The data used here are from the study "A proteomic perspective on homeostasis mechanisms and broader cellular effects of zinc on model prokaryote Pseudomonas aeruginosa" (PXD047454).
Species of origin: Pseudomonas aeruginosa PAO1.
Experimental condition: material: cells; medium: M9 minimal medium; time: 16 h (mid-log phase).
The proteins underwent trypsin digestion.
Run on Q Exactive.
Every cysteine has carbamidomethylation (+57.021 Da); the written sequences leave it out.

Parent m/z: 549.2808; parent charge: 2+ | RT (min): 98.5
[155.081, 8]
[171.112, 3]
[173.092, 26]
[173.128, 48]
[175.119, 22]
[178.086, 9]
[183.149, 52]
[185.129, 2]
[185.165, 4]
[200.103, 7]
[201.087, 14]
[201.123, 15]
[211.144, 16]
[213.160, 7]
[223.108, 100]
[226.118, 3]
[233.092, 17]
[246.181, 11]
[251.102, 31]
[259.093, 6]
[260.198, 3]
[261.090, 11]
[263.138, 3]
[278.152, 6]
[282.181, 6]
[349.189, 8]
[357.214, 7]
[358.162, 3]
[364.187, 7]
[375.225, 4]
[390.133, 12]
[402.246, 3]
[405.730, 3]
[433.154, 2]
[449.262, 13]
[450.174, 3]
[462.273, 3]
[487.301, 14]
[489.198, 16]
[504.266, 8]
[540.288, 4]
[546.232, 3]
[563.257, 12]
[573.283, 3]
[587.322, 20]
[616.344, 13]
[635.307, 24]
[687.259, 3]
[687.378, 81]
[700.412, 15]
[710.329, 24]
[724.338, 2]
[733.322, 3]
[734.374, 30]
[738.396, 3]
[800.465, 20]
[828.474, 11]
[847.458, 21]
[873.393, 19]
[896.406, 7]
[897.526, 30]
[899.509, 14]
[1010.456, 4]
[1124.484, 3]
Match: SYIVMEEVK, 0.99
Modified residues: none
Theoretical neutral mass: 1096.5474 Da
Precursor error: -0.4 ppm
Matched intensity: 32%
Bond coverage: 6 of 8
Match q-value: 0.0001
Source protein: Leucine-responsive regulatory protein (lrp, Q9HTP6)
Species: Pseudomonas aeruginosa
Residues whose order the peaks leave open: S1-Y2, V8-K9
Fragment ions: a2+ 223.11, b2+ 251.10, y6+ 734.37, y5+ 635.31, y7+ 847.46, b2-H2O+ 233.09, int(VMEE) 489.20, int(MEE) 390.13, y2+ 246.18, y4+ 504.27, y3-H2O+ 357.21, b3+ 364.19, y3+ 375.23, int(EEV) 358.16
Probable second peptide in the scan: YNGSVNHYFLCDR (3+), giving y1+ 175.12, y3+ 450.17, y4+ 563.26, y5+ 710.33, y6+ 873.39, y7+ 1010.46